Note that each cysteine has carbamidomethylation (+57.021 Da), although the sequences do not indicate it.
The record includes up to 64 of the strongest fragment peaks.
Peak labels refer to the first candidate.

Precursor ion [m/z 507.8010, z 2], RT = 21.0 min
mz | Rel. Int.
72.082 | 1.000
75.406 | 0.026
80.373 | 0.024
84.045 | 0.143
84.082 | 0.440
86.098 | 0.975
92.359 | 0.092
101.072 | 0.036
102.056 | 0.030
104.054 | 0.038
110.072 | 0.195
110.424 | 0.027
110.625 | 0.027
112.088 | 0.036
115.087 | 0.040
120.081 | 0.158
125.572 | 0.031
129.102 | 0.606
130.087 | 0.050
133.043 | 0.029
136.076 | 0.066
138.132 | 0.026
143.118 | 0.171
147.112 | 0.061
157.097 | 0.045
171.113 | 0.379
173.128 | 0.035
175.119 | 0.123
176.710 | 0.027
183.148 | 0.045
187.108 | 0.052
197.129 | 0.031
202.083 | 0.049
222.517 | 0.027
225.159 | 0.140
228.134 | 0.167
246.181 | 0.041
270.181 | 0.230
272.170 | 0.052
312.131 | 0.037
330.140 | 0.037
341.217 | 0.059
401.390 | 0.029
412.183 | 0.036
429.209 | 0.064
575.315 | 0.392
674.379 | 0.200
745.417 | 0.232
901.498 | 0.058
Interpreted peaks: 147.112: y1 +K; 246.181: y2 +V; 575.315: y6; 674.379: y7 +V; 745.417: y8 +A; 901.498: y10 +GV; 171.113: b2 +IG; 270.181: b3 +V; 341.217: b4 +A; 129.102: y1-H2O; 130.087: y1-NH3; 143.118: a2; 157.097: int. GV; 202.083: int. GGS; 228.134: int. QV; 330.140: int. GGSQ; 72.082: immonium V; 84.045: immonium Q-NH3; 84.082: immonium K-NH3; 86.098: immonium L/I; 101.072: immonium Q
Peptide call: IGVAVGGSQVK (0.99)
Modifications: none; Formula: C44H79N13O14; Backbone bonds with an ion: 7 of 10; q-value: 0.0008; Order taken from the database: G6-Q9

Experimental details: organism=Salmo salar. Proteins were digested with trypsin. Acquired on Q Exactive with HCD.